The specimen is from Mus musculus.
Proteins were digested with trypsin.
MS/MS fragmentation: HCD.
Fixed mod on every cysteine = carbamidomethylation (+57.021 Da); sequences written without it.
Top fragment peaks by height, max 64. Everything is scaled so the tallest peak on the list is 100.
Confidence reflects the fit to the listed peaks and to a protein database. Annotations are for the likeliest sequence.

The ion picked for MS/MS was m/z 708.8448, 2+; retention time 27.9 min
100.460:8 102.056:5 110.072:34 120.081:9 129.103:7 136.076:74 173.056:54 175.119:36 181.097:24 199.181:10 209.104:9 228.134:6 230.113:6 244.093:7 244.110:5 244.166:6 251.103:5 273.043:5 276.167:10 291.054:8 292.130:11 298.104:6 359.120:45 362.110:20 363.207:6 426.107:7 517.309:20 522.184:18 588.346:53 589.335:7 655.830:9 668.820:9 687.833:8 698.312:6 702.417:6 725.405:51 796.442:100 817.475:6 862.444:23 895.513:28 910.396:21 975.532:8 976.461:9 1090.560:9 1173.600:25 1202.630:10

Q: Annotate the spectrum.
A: y1 +R 175.119, y4 +TQL 517.309, y5 +A 588.346, y6 +H 725.405, y6++ 363.207, y7 +A 796.442, y8 +V 895.513, y10 +DY 1173.600, b1 +[+43.0058]-E 173.056, b2 +A 244.093, b3 +D 359.120, b4 +Y 522.184, internal-AH 209.104, internal-TQ 230.113, E immonium 102.056, H immonium 110.072, Y immonium 136.076

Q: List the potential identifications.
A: [+43.0058]-EADYVAHATQLR - probable

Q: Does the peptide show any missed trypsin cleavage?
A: None present.

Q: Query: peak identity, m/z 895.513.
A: The peak at m/z 895.513 is y8: the last 8 residues (VAHATQLR), charge 1+.